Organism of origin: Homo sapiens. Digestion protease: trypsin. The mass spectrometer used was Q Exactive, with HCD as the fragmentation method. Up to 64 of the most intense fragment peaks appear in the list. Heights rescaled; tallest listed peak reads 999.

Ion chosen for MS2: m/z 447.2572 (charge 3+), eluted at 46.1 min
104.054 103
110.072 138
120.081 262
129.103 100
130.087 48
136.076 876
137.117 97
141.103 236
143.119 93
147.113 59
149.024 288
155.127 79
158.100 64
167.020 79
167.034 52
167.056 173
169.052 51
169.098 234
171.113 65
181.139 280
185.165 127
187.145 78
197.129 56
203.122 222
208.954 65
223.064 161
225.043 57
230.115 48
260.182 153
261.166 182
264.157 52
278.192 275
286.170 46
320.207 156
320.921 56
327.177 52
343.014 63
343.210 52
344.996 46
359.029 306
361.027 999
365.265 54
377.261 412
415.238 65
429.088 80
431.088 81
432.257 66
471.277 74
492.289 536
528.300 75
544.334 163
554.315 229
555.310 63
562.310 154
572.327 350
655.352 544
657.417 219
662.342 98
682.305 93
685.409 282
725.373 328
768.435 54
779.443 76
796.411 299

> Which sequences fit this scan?
R[+6.0201]PGPGTLYDVPR[+6.0201], 99%

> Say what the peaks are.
[(136.076, "Imm-Y"), (181.139, "y(1)+"), (260.182, "b(2)+"), (261.166, "y(2)-NH3+"), (278.192, "y(2)+"), (343.210, "b(7)++"), (377.261, "y(3)+"), (471.277, "b(5)+"), (492.289, "y(4)+"), (544.334, "a(6)+"), (554.315, "b(6)-H2O+"), (572.327, "b(6)+"), (655.352, "y(5)+"), (657.417, "a(7)+"), (685.409, "b(7)+"), (768.435, "y(6)+")]

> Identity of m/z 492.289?
The ion y(4)+ accounts for m/z 492.289: the last 4 residues (DVPR), charge 1+.

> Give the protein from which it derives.
Breast cancer anti-estrogen resistance protein 1 (BCAR1, P56945), residues 380 to 391.

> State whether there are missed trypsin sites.
It has none.